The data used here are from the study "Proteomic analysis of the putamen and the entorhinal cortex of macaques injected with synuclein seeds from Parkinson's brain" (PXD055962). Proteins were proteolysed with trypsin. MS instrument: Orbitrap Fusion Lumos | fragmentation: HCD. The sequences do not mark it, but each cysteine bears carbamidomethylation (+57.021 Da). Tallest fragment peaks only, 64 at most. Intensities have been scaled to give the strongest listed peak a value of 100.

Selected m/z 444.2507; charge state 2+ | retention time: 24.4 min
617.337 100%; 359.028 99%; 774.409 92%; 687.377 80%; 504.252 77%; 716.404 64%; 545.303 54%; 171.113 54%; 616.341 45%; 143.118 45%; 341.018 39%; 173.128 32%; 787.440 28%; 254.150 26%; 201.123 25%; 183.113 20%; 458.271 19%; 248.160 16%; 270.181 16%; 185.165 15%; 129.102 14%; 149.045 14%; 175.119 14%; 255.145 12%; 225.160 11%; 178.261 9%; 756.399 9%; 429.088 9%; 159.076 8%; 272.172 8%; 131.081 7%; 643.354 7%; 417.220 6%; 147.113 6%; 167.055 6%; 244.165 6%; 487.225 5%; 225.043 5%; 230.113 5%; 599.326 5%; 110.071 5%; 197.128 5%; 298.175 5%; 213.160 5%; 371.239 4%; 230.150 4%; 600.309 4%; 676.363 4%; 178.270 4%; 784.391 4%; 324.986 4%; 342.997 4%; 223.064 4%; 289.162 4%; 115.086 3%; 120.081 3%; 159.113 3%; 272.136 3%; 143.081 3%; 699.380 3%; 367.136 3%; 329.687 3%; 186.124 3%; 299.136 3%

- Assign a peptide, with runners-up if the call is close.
  #1 ISAASSVPR - almost certain

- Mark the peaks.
  173.128  a2
175.119  y1
183.113  b2-H2O
201.123  b2
230.113  internal SAA
244.165  a3
254.150  b3-H2O
255.145  y2-NH3
272.172  y2
371.239  y3
458.271  y4
545.303  y5
687.377  y7
756.399  y8-H2O
774.409  y8

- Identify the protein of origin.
  SH3 domain containing GRB2 like 3, endophilin A3 (SH3GL3, A0A2I3M6Q8, Papio anubis), residues 251 to 259.